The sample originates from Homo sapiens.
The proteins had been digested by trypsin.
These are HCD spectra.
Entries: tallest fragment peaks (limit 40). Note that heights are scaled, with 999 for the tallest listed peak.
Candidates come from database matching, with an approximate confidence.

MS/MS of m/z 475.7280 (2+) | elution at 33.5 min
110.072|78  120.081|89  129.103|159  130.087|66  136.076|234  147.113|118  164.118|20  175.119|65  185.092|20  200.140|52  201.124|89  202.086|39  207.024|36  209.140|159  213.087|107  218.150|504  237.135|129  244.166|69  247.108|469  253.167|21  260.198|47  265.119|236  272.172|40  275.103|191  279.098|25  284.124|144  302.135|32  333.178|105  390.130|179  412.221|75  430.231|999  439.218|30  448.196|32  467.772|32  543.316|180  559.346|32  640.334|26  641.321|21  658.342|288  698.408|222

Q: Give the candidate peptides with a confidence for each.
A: EYDLPDAK (almost certain)

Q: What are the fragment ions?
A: 147.113 -> y1, 218.150 -> y2, 333.178 -> y3, 430.231 -> y4, 543.316 -> y5, 658.342 -> y6, 129.103 -> y1-H2O, 130.087 -> y1-NH3, 200.140 -> y2-H2O, 201.124 -> y2-NH3, 412.221 -> y4-H2O, 640.334 -> y6-H2O, 641.321 -> y6-NH3, 275.103 -> b2-H2O, 390.130 -> b3-H2O, 265.119 -> a2, 185.092 -> int PD-CO, 213.087 -> int PD, 279.098 -> int YD, 284.124 -> int PDA, 136.076 -> imm(Y)

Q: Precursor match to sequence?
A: The m/z calculates to 475.7269, so the error is +2.3 ppm.